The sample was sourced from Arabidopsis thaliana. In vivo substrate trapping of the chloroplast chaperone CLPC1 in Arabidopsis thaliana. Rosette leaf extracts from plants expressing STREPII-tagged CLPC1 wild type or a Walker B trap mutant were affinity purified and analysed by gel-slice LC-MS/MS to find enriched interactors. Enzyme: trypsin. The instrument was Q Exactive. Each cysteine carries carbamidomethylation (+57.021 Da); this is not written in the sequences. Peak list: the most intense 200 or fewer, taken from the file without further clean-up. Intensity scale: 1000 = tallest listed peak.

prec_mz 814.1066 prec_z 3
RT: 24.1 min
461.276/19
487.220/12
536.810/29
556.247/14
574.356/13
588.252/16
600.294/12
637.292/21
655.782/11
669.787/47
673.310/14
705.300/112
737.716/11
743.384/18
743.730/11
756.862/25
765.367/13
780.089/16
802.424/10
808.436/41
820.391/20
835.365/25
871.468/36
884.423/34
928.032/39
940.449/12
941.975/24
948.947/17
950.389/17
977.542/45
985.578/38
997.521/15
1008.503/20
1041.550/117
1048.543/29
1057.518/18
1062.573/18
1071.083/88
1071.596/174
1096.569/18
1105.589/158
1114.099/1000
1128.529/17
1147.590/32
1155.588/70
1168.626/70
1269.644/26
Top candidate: NVSGEVIRWNNVSGPEKIDAKK, 99%
Mods: none
Calculated mass: 2439.2870 Da
Bond coverage: 12 of 21
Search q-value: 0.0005
Peaks accounted for: y4 (461.276), b5 (487.220), y10++ (536.810), y5 (574.356), prec-NH3+++ (808.436), y15++ (871.468), y16++ (928.032), y17++ (977.542), y9 (985.578), b9 (1041.550), y20-NH3++ (1105.589), y20++ (1114.099), b21++ (1147.590), b10 (1155.588), b11 (1269.644)